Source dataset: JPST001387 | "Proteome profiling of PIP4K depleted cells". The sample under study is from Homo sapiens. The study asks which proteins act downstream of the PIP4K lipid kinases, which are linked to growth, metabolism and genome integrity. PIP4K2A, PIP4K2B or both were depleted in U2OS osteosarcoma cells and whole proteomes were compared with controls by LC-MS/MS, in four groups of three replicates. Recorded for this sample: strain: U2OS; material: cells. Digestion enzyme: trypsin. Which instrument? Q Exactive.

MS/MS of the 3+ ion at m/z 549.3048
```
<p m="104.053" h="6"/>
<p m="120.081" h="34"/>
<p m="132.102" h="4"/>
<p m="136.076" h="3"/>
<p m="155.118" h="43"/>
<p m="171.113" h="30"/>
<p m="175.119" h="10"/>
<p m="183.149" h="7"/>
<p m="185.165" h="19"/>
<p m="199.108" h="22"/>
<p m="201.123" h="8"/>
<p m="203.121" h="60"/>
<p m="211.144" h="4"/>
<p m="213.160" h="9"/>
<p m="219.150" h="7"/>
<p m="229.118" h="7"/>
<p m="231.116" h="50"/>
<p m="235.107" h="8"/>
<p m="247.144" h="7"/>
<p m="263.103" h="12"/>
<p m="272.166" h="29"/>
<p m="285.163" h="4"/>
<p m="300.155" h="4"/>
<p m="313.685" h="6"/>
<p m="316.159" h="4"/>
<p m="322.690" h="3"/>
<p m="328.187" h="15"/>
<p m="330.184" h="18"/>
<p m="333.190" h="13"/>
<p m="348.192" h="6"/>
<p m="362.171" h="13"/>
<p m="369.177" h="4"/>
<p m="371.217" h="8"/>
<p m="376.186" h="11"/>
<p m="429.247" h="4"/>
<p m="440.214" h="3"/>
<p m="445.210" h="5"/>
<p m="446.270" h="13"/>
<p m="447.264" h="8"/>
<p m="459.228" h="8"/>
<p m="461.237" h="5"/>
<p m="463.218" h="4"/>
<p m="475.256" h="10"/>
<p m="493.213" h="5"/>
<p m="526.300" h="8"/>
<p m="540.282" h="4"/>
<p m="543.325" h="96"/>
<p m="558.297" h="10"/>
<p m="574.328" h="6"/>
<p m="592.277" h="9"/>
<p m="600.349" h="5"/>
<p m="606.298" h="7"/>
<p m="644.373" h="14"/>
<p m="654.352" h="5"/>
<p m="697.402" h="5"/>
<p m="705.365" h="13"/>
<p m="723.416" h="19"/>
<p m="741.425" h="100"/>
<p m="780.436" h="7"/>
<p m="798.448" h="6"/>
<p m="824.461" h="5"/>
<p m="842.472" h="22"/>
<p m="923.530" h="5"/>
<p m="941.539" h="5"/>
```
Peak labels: 175.119 (y1+); 333.190 (y3+); 446.270 (y4+); 543.325 (y5+); 272.166 (y5++); 644.373 (y6+); 322.690 (y6++); 741.425 (y7+); 371.217 (y7++); 842.472 (y8+); 941.539 (y9+); 231.116 (b2+); 330.184 (b3+); 558.297 (b5+); 705.365 (b6+); 316.159 (y3-NH3+); 429.247 (y4-NH3+); 526.300 (y5-NH3+); 313.685 (y6-H2O++); 723.416 (y7-H2O+); 824.461 (y8-H2O+); 923.530 (y9-H2O+); 540.282 (b5-H2O+); 203.121 (a2+); 171.113 (LG internal); 183.149 (PL-CO internal); 185.165 (VL-CO internal); 199.108 (TP internal); 201.123 (VT internal); 211.144 (PL internal); 213.160 (VL internal); 219.150 (FV-CO internal); 229.118 (LD internal); 235.107 (DF-CO internal); 247.144 (FV internal); 263.103 (DF internal); 300.155 (TPT internal); 328.187 (VLD internal); 348.192 (FVT internal); 362.171 (DFV internal); 376.186 (LDF internal); 459.228 (MVLD internal); 463.218 (DFVT internal); 475.256 (VLDF internal); 104.053 (imm M); 120.081 (imm F)
Peptide candidates:
1) VMVLDFVTPTPLGTR (high)
Modified residues: none | Elemental formula: C75H124N18O21S | Calculated mass: 1644.8909 Da | Error: +1.0 ppm | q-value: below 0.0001 | Observed mass: 1644.893 Da | Order taken from the database: V1-M2, L4-D5, G13-T14